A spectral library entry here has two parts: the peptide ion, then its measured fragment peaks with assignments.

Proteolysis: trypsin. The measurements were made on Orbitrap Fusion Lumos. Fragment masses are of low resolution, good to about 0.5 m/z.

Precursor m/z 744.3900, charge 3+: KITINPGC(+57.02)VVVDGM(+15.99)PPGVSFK
picco 129.1: 33 = y1-H2O+
picco 136.2: 10
picco 147.1: 11 = y1+
picco 170.1: 8
picco 173.3: 9
picco 183.2: 9
picco 197.1: 9
picco 198.2: 11
picco 200.2: 11
picco 201.1: 11
picco 224.2: 13
picco 226.2: 25
picco 233.7: 8
picco 294.3: 7 = y2+
picco 315.1: 10
picco 316.1: 8
picco 323.2: 18
picco 329.2: 10
picco 337.2: 8
picco 351.2: 22
picco 366.5: 15
picco 371.1: 10
picco 388.8: 11
picco 414.1: 11
picco 419.1: 11
picco 428.5: 16
picco 438.3: 9 = b4-H2O+
picco 440.1: 10
picco 452.3: 14
picco 456.3: 9 = b4+
picco 482.1: 8
picco 513.1: 13
picco 528.7: 10
picco 537.3: 10 = y5+
picco 550.1: 8
picco 553.3: 14
picco 556.9: 9
picco 570.3: 19 = b5+
picco 582.8: 10
picco 607.2: 13
picco 617.8: 8
picco 624.4: 9
picco 629.3: 8
picco 634.1: 40
picco 635.2: 10
picco 636.1: 9
picco 684.4: 10
picco 723.2: 12
picco 728.2: 12
picco 731.3: 100 = y7+
picco 732.4: 50 = y7+ iso1
picco 733.4: 9
picco 793.3: 9
picco 794.3: 8
picco 799.7: 11
picco 826.4: 8
picco 831.5: 12 = y16++
picco 851.2: 10
picco 867.2: 8
picco 868.4: 9
picco 872.3: 9
picco 884.4: 30 = b8+
picco 885.4: 16 = b8+ iso1
picco 926.3: 11
Confidence: firm, 99%

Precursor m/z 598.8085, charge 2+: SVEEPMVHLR
picco 102.1: 4
picco 110.1: 4 = Imm-H
picco 114.1: 1
picco 129.2: 2
picco 159.1: 76 = a2+
picco 175.2: 8 = y1+
picco 187.1: 32 = b2+
picco 195.1: 1
picco 201.1: 3
picco 213.1: 4
picco 229.1: 4
picco 231.1: 6
picco 237.1: 2
picco 241.1: 5
picco 259.1: 8
picco 288.1: 5
picco 298.2: 2 = b3-H2O+
picco 316.1: 14 = b3+
picco 328.0: 2
picco 340.1: 2
picco 356.0: 1
picco 376.8: 24 = y6++
picco 385.3: 4
picco 386.2: 2
picco 408.2: 4 = y3-NH3+
picco 411.2: 3
picco 425.3: 11 = y3+
picco 432.2: 9 = y7-H2O++
picco 445.2: 3 = b4+
picco 464.4: 1
picco 465.1: 4
picco 487.7: 4
picco 496.8: 4
picco 505.5: 3
picco 524.2: 13 = y4+ or b5-H2O+
picco 548.2: 2
picco 574.5: 3
picco 576.2: 2
picco 578.4: 2
picco 632.3: 4
picco 633.3: 2
picco 649.9: 3
picco 655.3: 10 = y5+
picco 658.7: 2
picco 659.7: 2
picco 702.3: 2
picco 718.0: 1
picco 723.3: 1
picco 724.3: 2
picco 734.4: 2 = y6-H2O+
picco 735.3: 5 = y6-NH3+
picco 752.4: 100 = y6+
picco 753.2: 2 = y6+ iso1
picco 770.2: 1
picco 812.2: 1
picco 830.3: 3
picco 831.3: 3
picco 836.6: 1
picco 863.3: 3
picco 874.3: 1
picco 881.4: 19 = y7+
picco 992.5: 2 = y8-H2O+
picco 993.5: 1
picco 1010.5: 7 = y8+
Confidence: firm, 99%

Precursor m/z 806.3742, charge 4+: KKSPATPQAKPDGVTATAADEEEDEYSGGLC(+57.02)
picco 102.1: 13
picco 129.2: 13 = b2++
picco 133.1: 20
picco 136.0: 36 = Imm-Y
picco 155.2: 6
picco 162.0: 13
picco 175.1: 17
picco 179.1: 100 = y1+
picco 181.1: 8
picco 185.2: 7
picco 202.2: 13
picco 226.1: 12
picco 235.0: 9
picco 245.1: 17
picco 256.2: 11
picco 258.2: 10
picco 259.1: 17
picco 288.2: 25
picco 292.2: 14 = y2+
picco 298.1: 39
picco 316.1: 48 = a3+
picco 341.3: 7
picco 356.1: 13
picco 357.0: 14
picco 406.1: 7 = y4+
picco 407.2: 7
picco 441.9: 9
picco 470.1: 10
picco 477.0: 7
picco 479.1: 20
picco 485.1: 8
picco 493.2: 15 = y5+
picco 494.3: 9
picco 524.8: 8
picco 549.3: 7
picco 554.7: 15
picco 569.1: 11
picco 578.3: 12
picco 610.5: 8
picco 613.4: 17 = b6+
picco 625.8: 7
picco 639.5: 6
picco 640.3: 10
picco 677.3: 9
picco 689.5: 6
picco 694.3: 7
picco 703.3: 8 = b14++
picco 704.3: 27
picco 743.3: 16
picco 746.0: 9
picco 753.7: 11
picco 754.5: 11
picco 789.3: 13
picco 790.2: 24
picco 822.6: 11
picco 831.1: 36 = b17-H2O++
picco 840.1: 10 = b17++
picco 858.3: 10
picco 867.1: 12
picco 876.0: 30
picco 909.6: 10 = b9+
picco 911.9: 29
picco 919.2: 11
picco 920.4: 9
Confidence: firm, 99%

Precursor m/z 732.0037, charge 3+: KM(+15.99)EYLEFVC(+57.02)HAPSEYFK
picco 110.0: 35 = Imm-H
picco 120.1: 59 = Imm-F
picco 129.1: 100 = y1-H2O+
picco 130.1: 18
picco 133.1: 14
picco 136.1: 38 = Imm-Y
picco 147.1: 40 = y1+
picco 175.3: 10
picco 185.0: 14
picco 199.0: 15
picco 201.2: 17
picco 209.2: 10
picco 212.1: 24
picco 216.1: 17
picco 225.2: 11
picco 226.1: 13
picco 228.2: 11
picco 230.1: 14
picco 244.2: 20
picco 245.2: 12
picco 277.1: 29 = y2-NH3+
picco 283.1: 11
picco 294.1: 13 = y2+
picco 314.1: 16
picco 341.4: 11
picco 343.1: 13
picco 346.2: 11
picco 377.3: 21
picco 386.0: 11
picco 392.9: 11
picco 397.4: 19
picco 427.1: 11
picco 454.3: 10
picco 457.1: 20 = y3+
picco 458.3: 10
picco 459.3: 11
picco 521.3: 12
picco 526.9: 11
picco 528.5: 11
picco 552.3: 14
picco 553.3: 38
picco 566.3: 17
picco 568.0: 13 = b4+
picco 569.5: 13
picco 596.4: 15
picco 632.2: 14
picco 634.1: 14
picco 645.5: 22
picco 677.6: 21
picco 680.8: 24
picco 681.4: 19
picco 682.2: 27
picco 711.1: 25
picco 715.2: 24
picco 770.3: 59 = y6+
picco 771.3: 18 = y6+ iso1
picco 794.8: 14
picco 811.4: 17
picco 828.2: 13
picco 829.0: 16
picco 841.2: 27 = y7+
picco 842.4: 18
picco 897.4: 11
picco 957.5: 12 = b7+
Confidence: firm, 99%

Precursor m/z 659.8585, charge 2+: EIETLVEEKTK
picco 102.0: 16 = a1+
picco 127.1: 11
picco 129.2: 36
picco 144.1: 11
picco 147.1: 30 = y1+
picco 172.1: 46
picco 183.8: 8
picco 185.2: 11
picco 197.2: 30
picco 212.4: 7
picco 213.1: 14
picco 215.1: 100 = a2+
picco 216.8: 9
picco 218.3: 21
picco 225.1: 13 = b2-H2O+
picco 229.1: 32
picco 231.2: 7 = y2-NH3+
picco 240.3: 14
picco 241.2: 15
picco 243.1: 39 = b2+
picco 244.2: 9
picco 248.1: 23 = y2+
picco 270.0: 16
picco 298.1: 22
picco 308.0: 19
picco 314.3: 18
picco 326.1: 20
picco 327.1: 12
picco 354.2: 17 = b3-H2O+
picco 358.1: 14
picco 376.2: 16 = y3+
picco 380.1: 9
picco 402.2: 11
picco 436.2: 13
picco 437.1: 31
picco 455.0: 30
picco 460.2: 30
picco 486.2: 29
picco 487.3: 13
picco 502.8: 17
picco 505.2: 17 = y4+
picco 507.8: 10
picco 528.5: 20
picco 563.6: 14
picco 568.2: 13 = b5-H2O+
picco 572.4: 14
picco 587.2: 38
picco 603.0: 27
picco 616.3: 16 = y5-H2O+
picco 634.3: 29 = y5+
picco 636.3: 42
picco 638.0: 8
picco 641.9: 29
picco 733.4: 68 = y6+
picco 765.2: 14
picco 822.4: 46
picco 828.3: 11
picco 844.2: 10
picco 846.3: 15
picco 860.3: 8
picco 861.2: 11
picco 919.6: 32
picco 947.8: 10
picco 1033.6: 9
Confidence: firm, 99%